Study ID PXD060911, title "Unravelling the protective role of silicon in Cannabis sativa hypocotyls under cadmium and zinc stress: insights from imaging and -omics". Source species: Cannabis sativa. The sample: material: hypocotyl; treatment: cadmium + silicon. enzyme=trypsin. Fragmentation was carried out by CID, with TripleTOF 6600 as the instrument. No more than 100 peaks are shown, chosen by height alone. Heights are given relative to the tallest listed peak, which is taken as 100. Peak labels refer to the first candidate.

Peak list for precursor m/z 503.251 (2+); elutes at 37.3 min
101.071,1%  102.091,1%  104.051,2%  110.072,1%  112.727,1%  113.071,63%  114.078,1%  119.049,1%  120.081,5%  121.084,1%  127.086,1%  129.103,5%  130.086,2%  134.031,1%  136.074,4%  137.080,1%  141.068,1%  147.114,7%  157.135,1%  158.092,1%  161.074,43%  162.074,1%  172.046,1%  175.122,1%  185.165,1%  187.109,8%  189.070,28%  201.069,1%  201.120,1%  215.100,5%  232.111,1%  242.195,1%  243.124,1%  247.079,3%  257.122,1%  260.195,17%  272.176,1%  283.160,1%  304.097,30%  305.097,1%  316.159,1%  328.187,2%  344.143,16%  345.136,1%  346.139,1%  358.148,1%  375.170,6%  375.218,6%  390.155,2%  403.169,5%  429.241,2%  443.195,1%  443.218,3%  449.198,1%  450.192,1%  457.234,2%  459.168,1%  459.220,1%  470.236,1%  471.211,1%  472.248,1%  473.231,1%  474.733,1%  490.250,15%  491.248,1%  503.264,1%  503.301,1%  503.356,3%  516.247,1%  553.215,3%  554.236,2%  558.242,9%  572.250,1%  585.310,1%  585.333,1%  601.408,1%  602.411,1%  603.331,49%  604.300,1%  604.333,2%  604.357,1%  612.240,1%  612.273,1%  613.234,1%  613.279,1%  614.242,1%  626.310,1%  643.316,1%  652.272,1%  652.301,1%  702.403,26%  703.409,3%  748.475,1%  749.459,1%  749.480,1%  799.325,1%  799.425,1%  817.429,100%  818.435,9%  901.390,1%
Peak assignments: 147.114 y1 | 260.195 y2 | 375.218 y3 | 490.250 y4 | 603.331 y5 | 702.403 y6 | 817.429 y7 | 474.733 y8^2+ | 189.070 b2 | 304.097 b3 | 403.169 b4 | 516.247 b5 | 129.103 y1-18 | 130.086 y1-17 | 472.248 y4-18 | 473.231 y4-17 | 585.333 y5-18 | 799.425 y7-18 | 161.074 a2 | 375.170 a4 | 187.109 int. DV-28 | 215.100 int. DV | 328.187 int. DVI | 344.143 int. IDD | 104.051 immonium M | 305.097 b3 iso1 | 604.333 y5 iso1 | 703.409 y6 iso1 | 818.435 y7 iso1
Suggested sequence: GMDVIDDIK - firm
PTMs: none | Share of listed intensity explained: 72% | Bond coverage: 8 of 8 | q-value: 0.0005 | Measured neutral mass: 1004.487 Da | Order not fixed by the main ion series: none